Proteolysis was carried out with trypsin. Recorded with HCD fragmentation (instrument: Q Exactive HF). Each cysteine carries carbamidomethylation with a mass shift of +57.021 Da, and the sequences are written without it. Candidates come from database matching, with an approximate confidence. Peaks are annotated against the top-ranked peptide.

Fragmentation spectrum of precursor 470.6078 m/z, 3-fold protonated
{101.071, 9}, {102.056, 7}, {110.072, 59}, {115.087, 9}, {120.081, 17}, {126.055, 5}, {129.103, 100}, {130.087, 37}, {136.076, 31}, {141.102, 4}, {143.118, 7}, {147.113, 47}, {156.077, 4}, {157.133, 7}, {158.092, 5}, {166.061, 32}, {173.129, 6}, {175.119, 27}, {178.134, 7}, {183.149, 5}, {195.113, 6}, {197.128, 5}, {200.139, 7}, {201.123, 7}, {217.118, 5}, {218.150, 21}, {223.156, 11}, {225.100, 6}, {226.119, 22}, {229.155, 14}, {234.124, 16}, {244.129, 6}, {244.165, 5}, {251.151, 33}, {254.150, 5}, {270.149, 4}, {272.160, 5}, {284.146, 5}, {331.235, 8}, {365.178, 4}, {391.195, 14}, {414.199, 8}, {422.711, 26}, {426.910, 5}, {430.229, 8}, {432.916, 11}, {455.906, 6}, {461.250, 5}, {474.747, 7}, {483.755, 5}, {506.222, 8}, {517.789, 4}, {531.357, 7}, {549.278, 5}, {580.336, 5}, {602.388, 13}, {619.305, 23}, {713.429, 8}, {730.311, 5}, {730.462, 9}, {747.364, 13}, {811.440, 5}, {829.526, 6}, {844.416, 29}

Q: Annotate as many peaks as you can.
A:
  147.113 y1 +K
  218.150 y2 +A
  331.235 y3 +L
  602.388 y6 +ASL
  580.336 y11 2+
  432.916 y12 3+ +H
  251.151 b2 +IH
  483.755 b9 2+
  129.103 y1-H2O
  130.087 y1-NH3
  200.139 y2-H2O
  201.123 y2-NH3
  474.747 b9-H2O 2+
  223.156 a2
  254.150 int. ASL-H2O
  272.160 int. ASL
  430.229 int. SDKV
  101.071 immonium Q
  110.072 immonium H

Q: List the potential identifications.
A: IHSDKVQASLLAK
Match confidence: almost certain, 99%
Next best: none found